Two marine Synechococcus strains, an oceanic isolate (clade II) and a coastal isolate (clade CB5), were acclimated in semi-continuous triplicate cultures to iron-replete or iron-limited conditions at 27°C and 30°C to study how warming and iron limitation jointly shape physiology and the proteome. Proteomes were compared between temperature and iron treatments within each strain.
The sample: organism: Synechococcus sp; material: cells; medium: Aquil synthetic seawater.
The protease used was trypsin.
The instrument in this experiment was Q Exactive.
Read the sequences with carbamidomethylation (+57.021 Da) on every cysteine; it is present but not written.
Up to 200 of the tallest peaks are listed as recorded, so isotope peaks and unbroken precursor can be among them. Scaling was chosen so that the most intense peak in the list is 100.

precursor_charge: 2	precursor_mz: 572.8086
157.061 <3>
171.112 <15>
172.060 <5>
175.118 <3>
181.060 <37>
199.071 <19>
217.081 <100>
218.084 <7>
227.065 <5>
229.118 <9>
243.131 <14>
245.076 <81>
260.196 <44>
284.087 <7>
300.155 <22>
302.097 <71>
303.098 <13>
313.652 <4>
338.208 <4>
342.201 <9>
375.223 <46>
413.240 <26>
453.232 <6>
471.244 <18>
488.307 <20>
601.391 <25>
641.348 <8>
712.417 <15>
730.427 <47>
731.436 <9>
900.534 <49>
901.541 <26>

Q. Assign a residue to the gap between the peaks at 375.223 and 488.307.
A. The peaks are 113.084 apart, matching leucine or isoleucine (L/I) with residue mass 113.084.

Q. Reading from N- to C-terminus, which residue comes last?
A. Lysine (K)

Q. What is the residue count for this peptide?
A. A total of 10 residues.

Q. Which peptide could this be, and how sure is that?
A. DEGIELIDLK [high, 99%]

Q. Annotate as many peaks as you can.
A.
171.11 → internal GI
217.08 → a2+
218.08 → a2+ M+1
227.07 → b2-H2O+
229.12 → internal ID
243.13 → internal IE
245.08 → b2+
260.20 → y2+
284.09 → b3-H2O+
300.16 → internal EGI
302.10 → b3+
303.10 → b3+ M+1
342.20 → internal LID
375.22 → y3+
413.24 → internal GIEL
471.24 → internal ELID
488.31 → y4+
601.39 → y5+
712.42 → y6-H2O+
730.43 → y6+
731.44 → y6+ M+1
900.53 → y8+
901.54 → y8+ M+1

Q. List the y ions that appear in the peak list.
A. y2, y3, y4, y5, y6 and y8.

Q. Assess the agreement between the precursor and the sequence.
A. Calculation gives m/z 572.8084, hence an error of +0.3 ppm.

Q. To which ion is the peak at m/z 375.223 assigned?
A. At m/z 375.223 the ion is y3+, which denotes the last 3 residues (DLK), charge 1+.